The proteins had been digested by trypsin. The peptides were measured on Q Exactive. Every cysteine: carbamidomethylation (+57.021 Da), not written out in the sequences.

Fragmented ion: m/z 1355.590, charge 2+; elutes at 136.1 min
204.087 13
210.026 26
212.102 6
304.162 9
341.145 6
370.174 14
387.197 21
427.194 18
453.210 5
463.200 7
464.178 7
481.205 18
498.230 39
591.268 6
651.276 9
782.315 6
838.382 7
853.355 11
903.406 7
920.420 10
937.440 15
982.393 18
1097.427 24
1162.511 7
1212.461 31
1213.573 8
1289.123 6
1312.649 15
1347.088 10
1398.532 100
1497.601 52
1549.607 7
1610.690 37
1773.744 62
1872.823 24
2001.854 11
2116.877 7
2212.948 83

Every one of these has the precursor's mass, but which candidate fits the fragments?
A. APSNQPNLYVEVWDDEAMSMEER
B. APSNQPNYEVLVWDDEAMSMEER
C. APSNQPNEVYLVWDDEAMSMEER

C
Compare the matched b and y ions: 15 for A, 16 for B and 20 for C.

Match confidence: 0.99
Labelled peaks:
304.162  y2
651.276  y5
782.315  y6
853.355  y7
982.393  y8
1097.427  y9
1212.461  y10
1398.532  y11
1497.601  y12
1610.690  y13
1773.744  y14
1872.823  y15
2001.854  y16
2212.948  y18
370.174  b4
498.230  b5
838.382  b8
937.440  b9
1213.573  b11
1312.649  b12
1162.511  y19-NH3²⁺
481.205  b5-NH3
920.420  b9-NH3
1347.088  precursor-NH3²⁺
212.102  internal PN
341.145  internal PNE
427.194  internal PSNQ